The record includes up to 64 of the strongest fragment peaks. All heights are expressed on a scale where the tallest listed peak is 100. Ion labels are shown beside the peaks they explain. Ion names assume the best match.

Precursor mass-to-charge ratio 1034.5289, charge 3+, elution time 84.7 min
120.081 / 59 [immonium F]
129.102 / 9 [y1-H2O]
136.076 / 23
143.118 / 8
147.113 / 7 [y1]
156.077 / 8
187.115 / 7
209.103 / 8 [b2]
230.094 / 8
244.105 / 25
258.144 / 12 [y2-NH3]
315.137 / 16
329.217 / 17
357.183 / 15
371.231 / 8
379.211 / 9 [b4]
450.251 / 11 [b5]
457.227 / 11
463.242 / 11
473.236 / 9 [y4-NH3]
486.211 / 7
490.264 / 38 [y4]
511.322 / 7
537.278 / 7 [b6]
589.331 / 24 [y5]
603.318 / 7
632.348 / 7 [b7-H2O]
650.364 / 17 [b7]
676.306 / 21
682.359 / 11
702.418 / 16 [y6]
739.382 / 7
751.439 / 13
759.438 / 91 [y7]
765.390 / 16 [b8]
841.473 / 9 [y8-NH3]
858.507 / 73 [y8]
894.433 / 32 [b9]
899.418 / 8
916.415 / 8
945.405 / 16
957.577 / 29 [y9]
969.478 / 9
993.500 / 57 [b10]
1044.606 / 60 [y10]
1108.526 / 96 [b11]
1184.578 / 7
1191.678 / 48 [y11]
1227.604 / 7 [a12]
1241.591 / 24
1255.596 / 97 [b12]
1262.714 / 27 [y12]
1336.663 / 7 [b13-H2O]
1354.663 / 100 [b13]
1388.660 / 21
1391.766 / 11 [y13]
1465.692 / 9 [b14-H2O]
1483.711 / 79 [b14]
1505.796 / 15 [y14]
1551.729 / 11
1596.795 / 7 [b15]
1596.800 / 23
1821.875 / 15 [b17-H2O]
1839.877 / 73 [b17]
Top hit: HAGIASIDEVDFVELNEAFSVVGLVNTQK
Reliability: 0.99
Modifications: none; Formula: C138H217N35O46; Mass error: -2.2 ppm; Precursor neutral mass: 3100.565 Da; Order not fixed by the main ion series: H1-A2, G3-I4, N26-Q28

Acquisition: The enzyme used for digestion was trypsin.